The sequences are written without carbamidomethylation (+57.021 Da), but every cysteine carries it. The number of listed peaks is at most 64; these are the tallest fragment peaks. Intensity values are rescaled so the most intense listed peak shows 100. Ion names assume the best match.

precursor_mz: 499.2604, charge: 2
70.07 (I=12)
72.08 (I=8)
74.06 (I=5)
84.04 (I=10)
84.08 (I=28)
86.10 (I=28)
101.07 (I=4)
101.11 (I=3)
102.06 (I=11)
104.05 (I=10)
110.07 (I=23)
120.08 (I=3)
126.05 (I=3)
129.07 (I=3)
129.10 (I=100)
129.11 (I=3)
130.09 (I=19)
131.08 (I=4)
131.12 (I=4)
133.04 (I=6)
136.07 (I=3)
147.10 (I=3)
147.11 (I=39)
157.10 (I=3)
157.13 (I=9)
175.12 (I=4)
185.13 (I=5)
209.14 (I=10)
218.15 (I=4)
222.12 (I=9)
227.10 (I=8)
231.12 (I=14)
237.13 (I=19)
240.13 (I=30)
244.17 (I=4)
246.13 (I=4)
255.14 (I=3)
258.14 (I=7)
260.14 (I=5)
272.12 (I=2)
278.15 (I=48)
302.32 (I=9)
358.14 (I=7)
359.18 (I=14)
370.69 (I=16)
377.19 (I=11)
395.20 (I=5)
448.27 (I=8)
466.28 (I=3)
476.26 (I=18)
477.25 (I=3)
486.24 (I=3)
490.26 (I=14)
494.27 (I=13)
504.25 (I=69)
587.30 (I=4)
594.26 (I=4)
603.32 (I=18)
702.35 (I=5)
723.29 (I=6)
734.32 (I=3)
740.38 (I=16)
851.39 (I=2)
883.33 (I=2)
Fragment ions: 147.11 (y1 +K), 278.15 (y2 +M), 504.25 (y4 +PE), 603.32 (y5 +V), 740.38 (y6 +H), 370.69 (y6²⁺), 258.14 (b2 +EK), 395.20 (b3 +H), 494.27 (b4 +V), 129.10 (y1-H2O), 130.09 (y1-NH3), 260.14 (y2-H2O), 486.24 (y4-H2O), 240.13 (b2-H2O), 377.19 (b3-H2O), 476.26 (b4-H2O), 702.35 (b6-H2O), 102.06 (a1), 466.28 (a4), 490.26 (parent-H2O²⁺), 209.14 (internal-HV-CO), 227.10 (internal-PE), 237.13 (internal-HV), 358.14 (internal-PEM), 70.07 (imm(P)), 72.08 (imm(V)), 84.04 (imm(E-H2O)), 84.08 (imm(K-NH3)), 101.11 (imm(K)), 104.05 (imm(M)), 110.07 (imm(H))
Candidate sequences:
#1 EKHVPEMK | near certain
Modified residues: none
Theoretical neutral mass: 996.5063 Da
Bond coverage: 5 of 7
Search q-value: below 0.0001
Protein's organism: Giardia duodenalis
Measured neutral mass: 996.506 Da
Stretches of unproven order: E1-K2, P5-E6

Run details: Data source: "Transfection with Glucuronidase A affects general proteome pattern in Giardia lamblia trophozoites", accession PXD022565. The sample analysed here came from Giardia duodenalis assemblage B. Experimental condition: strain: WBC6; material: trophozoites; genotype: wild type (untransfected); medium: modified TYI-S-33. Digestion protease: trypsin. Fragmentation by HCD; spectra measured on Q Exactive HF.